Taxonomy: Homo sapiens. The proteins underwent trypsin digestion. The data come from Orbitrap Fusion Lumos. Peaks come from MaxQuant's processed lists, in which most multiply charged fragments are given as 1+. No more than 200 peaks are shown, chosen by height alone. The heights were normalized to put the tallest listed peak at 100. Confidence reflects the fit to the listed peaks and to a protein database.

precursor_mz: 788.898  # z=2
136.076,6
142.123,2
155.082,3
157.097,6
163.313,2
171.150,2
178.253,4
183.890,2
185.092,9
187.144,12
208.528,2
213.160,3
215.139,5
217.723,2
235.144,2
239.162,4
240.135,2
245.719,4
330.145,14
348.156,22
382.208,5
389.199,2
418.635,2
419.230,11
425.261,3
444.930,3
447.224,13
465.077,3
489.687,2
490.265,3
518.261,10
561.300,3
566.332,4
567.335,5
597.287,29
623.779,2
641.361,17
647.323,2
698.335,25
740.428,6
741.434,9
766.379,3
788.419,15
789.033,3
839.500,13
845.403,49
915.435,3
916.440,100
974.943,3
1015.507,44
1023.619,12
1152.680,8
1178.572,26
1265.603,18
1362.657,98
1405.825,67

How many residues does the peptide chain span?
Residues: 14.

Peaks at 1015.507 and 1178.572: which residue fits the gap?
The gap equals 163.065 and corresponds to tyrosine (Y), which has a residue mass of 163.063.

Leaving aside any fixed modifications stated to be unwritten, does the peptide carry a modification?
Yes. To be listed: a heavy SILAC label on R14.

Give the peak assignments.
136.076 [Imm-Y], 157.097 [int(PS-28)], 185.092 [int(PS)], 187.144 [a2], 215.139 [b2], 330.145 [int(PSY-18)], 348.156 [int(PSY)], 419.230 [int(VAFT)], 447.224 [int(PSYV)], 518.261 [int(PSYVA)], 597.287 [y5], 698.335 [y6], 845.403 [y7], 916.440 [y8], 1015.507 [y9], 1178.572 [y10], 1265.603 [y11], 1362.657 [y12]

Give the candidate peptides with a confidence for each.
ITPSYVAFTPEGER[Label:13C(6)15N(4)] 0.99

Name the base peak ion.
The identity of the m/z 916.440 peak is y8: the last 8 residues (AFTPEGER), charge 1+.